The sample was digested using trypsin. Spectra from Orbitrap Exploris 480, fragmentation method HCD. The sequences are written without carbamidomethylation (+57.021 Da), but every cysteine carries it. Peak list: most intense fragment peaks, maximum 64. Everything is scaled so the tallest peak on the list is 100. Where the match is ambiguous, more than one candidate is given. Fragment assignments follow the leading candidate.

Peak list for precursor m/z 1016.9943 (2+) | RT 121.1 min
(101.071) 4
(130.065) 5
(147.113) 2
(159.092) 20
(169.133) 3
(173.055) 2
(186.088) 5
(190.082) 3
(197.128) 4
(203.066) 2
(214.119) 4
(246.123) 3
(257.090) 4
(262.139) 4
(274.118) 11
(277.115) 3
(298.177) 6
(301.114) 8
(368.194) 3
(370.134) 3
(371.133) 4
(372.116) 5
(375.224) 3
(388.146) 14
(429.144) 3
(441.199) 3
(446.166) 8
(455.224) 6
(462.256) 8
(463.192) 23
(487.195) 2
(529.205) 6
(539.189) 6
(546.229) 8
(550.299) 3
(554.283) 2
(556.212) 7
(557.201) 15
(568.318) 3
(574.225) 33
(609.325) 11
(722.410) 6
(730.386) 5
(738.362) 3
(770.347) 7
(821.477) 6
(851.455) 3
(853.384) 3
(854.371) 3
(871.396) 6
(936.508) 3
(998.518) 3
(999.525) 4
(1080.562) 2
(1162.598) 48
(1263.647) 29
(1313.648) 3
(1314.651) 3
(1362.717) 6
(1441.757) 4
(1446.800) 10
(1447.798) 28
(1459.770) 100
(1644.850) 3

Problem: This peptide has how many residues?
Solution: It has 18 residues.

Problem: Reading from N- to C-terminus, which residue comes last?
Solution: K (lysine).

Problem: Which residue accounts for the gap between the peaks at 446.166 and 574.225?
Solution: gap=128.059; residue=glutamine (Q); residue mass=128.059

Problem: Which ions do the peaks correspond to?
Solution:
147.113 y1
262.139 y2
375.224 y3
462.256 y4
609.325 y5
722.410 y6
821.477 y7
936.508 y8
1162.598 y10
1263.647 y11
1362.717 y12
1459.770 y13
730.386 y13^2
1644.850 y15
274.118 b2
446.166 b4
574.225 b5
770.347 b7
871.396 b8
1441.757 y13-H2O
371.133 b3-H2O
556.212 b5-H2O
557.201 b5-NH3
853.384 b8-H2O
854.371 b8-NH3
246.123 a2
546.229 a5
169.133 internal-PV-CO
173.055 internal-DG
186.088 internal-GQ
197.128 internal-PV
203.066 internal-SD
298.177 internal-PVT
301.114 internal-DGQ
388.146 internal-SDGQ
441.199 internal-PEDV
554.283 internal-PEDVI
101.071 imm(Q)
159.092 imm(W)

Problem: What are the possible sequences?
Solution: WSDGQPVTPEDVIFSLDK (99%)

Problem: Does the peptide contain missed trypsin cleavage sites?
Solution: None were missed.

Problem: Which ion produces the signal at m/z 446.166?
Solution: Ion: b4. m/z: 446.166. Corresponds to the first 4 residues (WSDG), charge 1+.

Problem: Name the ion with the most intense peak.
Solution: mz=1459.770; ion=y13; description=the last 13 residues (PVTPEDVIFSLDK), charge 1+